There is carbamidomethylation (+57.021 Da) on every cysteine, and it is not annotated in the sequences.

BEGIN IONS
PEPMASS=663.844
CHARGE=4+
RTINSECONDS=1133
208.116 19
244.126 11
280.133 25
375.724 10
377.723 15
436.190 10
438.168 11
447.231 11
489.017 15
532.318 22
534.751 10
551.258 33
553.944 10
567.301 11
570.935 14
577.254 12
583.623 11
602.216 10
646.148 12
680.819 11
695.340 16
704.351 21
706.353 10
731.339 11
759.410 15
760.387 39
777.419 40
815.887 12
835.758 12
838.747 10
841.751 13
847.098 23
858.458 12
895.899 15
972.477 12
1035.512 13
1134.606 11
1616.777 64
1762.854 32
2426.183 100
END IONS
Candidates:
1) ILDAHNIIDQLQDKPENYGNTLK (prob. 0.90)
Modifications: none
Formula: C116H186N32O39
Theoretical neutral mass: 2651.3555 Da
Intensity explained: 42%
Source protein: Actin-like protein ARP8 (ARP8, Q12386)
Location: 675-697
Species: Saccharomyces cerevisiae
Precursor neutral mass: 2651.347 Da
What each peak is:
| m/z | ion |
|---|---|
| 244.13 | DK internal |
| 532.32 | y5 |
| 567.30 | b10^2 |
| 695.34 | y12-17^2 |
| 759.41 | b7-18 |
| 760.39 | y13^2 |
| 777.42 | b7 |
| 847.10 | y22^3 |
| 1035.51 | y9 |
| 1762.85 | y15 |
| 2426.18 | y21 |

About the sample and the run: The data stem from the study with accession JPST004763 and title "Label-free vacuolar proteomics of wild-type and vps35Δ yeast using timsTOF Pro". The analysed material came from Saccharomyces cerevisiae. Vacuoles were isolated from wild-type and vps35 deletion Saccharomyces cerevisiae grown to stationary phase and analysed by label-free proteomics. The aim was to identify retromer cargoes that accumulate in vacuoles when the retromer subunit Vps35 is missing. Sample details: strain: BY4741; material: isolated vacuoles; genotype: vps35 deletion; time: stationary phase. For digestion, trypsin was used. Analysis was carried out on timsTOF Pro.